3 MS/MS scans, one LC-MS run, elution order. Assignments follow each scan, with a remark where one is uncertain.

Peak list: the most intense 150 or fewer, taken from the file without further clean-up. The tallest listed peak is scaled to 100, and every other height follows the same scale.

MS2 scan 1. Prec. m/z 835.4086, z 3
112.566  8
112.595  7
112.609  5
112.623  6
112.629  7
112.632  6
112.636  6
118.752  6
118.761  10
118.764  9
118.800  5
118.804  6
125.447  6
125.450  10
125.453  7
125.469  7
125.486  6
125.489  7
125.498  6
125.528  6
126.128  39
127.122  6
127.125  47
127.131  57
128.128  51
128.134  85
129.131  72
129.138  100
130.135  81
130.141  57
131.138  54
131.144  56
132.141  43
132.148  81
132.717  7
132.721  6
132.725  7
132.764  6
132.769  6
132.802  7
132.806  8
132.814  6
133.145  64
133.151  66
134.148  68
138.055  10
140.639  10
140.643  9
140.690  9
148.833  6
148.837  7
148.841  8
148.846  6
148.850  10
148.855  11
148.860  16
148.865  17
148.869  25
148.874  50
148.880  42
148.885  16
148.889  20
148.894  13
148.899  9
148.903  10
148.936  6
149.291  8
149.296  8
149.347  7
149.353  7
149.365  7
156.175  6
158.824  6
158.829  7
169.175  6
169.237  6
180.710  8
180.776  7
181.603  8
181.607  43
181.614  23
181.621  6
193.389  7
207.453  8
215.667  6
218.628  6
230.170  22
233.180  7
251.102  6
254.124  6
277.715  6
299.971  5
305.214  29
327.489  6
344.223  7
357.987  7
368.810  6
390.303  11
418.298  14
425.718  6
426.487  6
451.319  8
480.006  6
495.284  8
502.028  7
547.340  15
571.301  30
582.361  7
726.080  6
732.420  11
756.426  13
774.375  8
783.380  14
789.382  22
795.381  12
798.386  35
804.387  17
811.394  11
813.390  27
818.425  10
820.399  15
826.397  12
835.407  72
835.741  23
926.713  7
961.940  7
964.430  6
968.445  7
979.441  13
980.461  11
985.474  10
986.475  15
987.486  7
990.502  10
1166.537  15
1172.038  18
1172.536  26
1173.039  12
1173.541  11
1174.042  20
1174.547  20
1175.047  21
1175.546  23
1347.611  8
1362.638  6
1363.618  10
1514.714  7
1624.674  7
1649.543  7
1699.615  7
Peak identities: {"126.13": "reporter", "127.12": "reporter", "127.13": "reporter", "127.13": "reporter", "128.13": "reporter", "128.13": "reporter", "129.13": "reporter", "129.14": "reporter", "130.14": "reporter", "130.14": "reporter", "131.14": "reporter", "131.14": "reporter", "132.14": "reporter", "132.15": "reporter", "133.15": "reporter", "133.15": "reporter", "134.15": "reporter", "305.21": "cleaved tag", "390.30": "a1", "418.30": "b1", "451.32": "y1", "547.34": "b2", "571.30": "y7++", "582.36": "y2", "732.42": "b4", "756.43": "y4", "835.41": "precursor+++", "835.74": "precursor+++ 13C", "961.94": "b14++", "979.44": "y14++", "990.50": "b6", "1363.62": "b9", "1514.71": "y10"}
Hits: {"(+304.21)-LEGQEEEEDNRDSSMK(+304.21)": 0.90}
Cleavages seen: 8 of 15
Measured neutral mass: 2503.204 Da

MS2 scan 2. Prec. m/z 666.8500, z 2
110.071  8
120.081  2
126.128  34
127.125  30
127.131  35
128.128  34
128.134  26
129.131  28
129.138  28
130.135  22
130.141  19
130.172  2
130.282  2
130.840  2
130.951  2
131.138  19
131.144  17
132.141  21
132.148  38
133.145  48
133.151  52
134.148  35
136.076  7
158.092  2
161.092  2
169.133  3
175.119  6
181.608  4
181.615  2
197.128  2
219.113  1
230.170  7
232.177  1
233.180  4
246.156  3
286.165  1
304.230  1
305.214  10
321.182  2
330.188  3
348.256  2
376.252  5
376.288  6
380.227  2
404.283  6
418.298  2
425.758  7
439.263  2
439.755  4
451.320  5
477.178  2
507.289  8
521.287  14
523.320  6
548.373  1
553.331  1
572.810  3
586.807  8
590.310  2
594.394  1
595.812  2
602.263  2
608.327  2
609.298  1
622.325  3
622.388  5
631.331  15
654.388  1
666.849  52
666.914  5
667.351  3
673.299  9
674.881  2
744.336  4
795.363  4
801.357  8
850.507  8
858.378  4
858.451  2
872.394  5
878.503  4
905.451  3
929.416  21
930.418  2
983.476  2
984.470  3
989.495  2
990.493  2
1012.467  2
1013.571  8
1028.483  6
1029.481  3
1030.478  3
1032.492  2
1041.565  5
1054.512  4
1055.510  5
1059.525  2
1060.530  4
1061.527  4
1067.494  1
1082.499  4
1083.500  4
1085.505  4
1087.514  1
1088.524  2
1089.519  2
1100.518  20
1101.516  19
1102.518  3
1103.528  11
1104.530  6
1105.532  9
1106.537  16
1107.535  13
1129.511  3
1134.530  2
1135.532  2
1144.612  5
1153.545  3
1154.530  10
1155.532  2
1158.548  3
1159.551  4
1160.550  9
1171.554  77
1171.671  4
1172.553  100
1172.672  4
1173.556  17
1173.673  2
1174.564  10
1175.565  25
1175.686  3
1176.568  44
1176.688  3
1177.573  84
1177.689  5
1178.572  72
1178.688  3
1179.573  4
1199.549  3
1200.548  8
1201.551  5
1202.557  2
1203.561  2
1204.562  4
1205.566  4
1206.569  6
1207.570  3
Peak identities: -
Hits: unidentified
Measured neutral mass: 1331.685 Da

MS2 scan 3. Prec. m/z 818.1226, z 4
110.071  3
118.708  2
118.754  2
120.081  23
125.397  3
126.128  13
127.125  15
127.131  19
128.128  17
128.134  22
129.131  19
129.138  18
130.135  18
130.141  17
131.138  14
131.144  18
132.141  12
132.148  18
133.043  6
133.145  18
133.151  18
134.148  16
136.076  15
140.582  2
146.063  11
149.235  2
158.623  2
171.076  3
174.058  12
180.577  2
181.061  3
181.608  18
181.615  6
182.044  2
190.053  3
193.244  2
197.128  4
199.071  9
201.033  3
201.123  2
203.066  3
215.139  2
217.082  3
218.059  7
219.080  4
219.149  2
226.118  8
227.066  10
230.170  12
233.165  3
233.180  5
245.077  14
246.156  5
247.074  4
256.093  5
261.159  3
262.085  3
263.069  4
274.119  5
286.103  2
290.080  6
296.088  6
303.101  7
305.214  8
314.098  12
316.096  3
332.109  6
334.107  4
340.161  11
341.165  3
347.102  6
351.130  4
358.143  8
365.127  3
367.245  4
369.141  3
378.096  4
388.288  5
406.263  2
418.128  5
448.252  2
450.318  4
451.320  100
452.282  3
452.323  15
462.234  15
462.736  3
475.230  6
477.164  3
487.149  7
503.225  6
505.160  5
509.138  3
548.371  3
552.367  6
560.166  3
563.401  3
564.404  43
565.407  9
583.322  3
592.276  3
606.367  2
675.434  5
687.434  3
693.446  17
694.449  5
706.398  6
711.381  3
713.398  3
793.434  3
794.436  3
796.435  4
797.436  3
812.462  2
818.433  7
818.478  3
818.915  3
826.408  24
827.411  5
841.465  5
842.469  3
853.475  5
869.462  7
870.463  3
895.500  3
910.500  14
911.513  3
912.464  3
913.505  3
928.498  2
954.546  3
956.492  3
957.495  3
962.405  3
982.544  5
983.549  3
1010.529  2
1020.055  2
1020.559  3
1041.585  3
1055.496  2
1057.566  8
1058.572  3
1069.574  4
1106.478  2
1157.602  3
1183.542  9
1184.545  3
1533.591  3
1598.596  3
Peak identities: {"120.08": "Imm-F", "126.13": "reporter", "127.13": "reporter", "127.13": "reporter", "128.13": "reporter", "128.13": "reporter", "129.13": "reporter", "129.14": "reporter", "130.14": "reporter", "130.14": "reporter", "131.14": "reporter", "131.14": "reporter", "132.14": "reporter", "132.15": "reporter", "133.04": "Imm-C(cam)", "133.15": "reporter", "133.15": "reporter", "134.15": "reporter", "136.08": "Imm-Y", "146.06": "a1", "174.06": "b1", "303.10": "b2", "305.21": "cleaved tag", "314.10": "internal EDS-H2O", "316.10": "internal DSM-H2O", "332.11": "internal EDS", "334.11": "internal DSM", "340.16": "internal PQN", "341.17": "internal PQN 13C", "347.10": "internal GC(+57.02)E", "365.13": "internal FGC(+57.02)", "367.25": "internal PLR", "378.10": "internal DM(+15.99)D", "418.13": "b3", "451.32": "y1", "452.32": "y1 13C", "477.16": "a4", "487.15": "b4-H2O", "503.23": "internal PQNY", "505.16": "b4", "509.14": "internal MDM(+15.99)D", "564.40": "y2", "565.41": "y2 13C", "675.43": "y3-H2O", "693.45": "y3", "694.45": "y3 13C", "706.40": "internal PLRPQN", "853.48": "y4", "910.50": "y5", "1020.06": "y14++", "1020.56": "y14++ 13C", "1057.57": "y6", "1058.57": "y6 13C", "1533.59": "b13-CH4SO"}
Hits: {"(+42.01)-MEDSMDM(+15.99)DMSPLRPQNYLFGC(+57.02)ELK(+304.21)": 0.35, "(+42.01)-MEDSMDMDM(+15.99)SPLRPQNYLFGC(+57.02)ELK(+304.21)": 0.35, "(+42.01)-MEDSM(+15.99)DMDMSPLRPQNYLFGC(+57.02)ELK(+304.21)": 0.20}
Measured neutral mass: 3268.461 Da

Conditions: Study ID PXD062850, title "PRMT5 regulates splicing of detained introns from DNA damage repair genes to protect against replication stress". The sample comes from Homo sapiens. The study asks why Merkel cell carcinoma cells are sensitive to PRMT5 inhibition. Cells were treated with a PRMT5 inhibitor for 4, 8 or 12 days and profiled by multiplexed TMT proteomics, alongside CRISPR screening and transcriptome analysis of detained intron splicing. The sample: material: Merkel cell carcinoma cells. The proteins were cleaved with trypsin. Note that the data were acquired on Orbitrap Eclipse with HCD fragmentation.